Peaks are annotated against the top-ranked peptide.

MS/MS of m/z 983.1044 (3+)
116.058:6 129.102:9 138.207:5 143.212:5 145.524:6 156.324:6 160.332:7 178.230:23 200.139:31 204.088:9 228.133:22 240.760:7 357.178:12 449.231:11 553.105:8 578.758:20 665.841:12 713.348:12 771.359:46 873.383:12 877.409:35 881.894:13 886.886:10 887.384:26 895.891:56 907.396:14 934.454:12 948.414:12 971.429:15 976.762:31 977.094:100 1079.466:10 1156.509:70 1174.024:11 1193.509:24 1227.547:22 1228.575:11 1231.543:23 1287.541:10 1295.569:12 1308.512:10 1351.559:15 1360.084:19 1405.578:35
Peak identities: [(449.23, "y4"), (713.35, "y6 +YT"), (873.38, "y7 +C(+57.02)"), (1156.51, "y9 +PW"), (578.76, "y9^2"), (1227.55, "y10 +A"), (771.36, "y13^2 +GEK"), (877.41, "y15^2 +PN(+0.98)"), (1174.02, "y19^2"), (1295.57, "y21^2 +EN"), (1360.08, "y22^2 +E"), (228.13, "b2 +NL"), (357.18, "b3 +E"), (1079.47, "b8"), (1193.51, "b9 +N"), (1405.58, "b11 +PN(+0.98)"), (895.89, "b15^2"), (129.10, "y1-18"), (1351.56, "y22-17^2"), (886.89, "b15-18^2"), (887.38, "b15-17^2"), (200.14, "a2"), (976.76, "p-18^3"), (977.09, "p-17^3")]
Proposed peptides:
1. NLEENYC(+57.02)RNPN(+0.98)GEKAPWC(+57.02)YTTNSK with an M+1 precursor, 90%
Elemental formula: C124H184N36O44S2
Calculated mass: 2945.2709 Da
Observed mass: 2946.291 Da (M+1 peak)

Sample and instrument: Protease: trypsin. Fragment spectra were generated by HCD and measured on Orbitrap Fusion Lumos.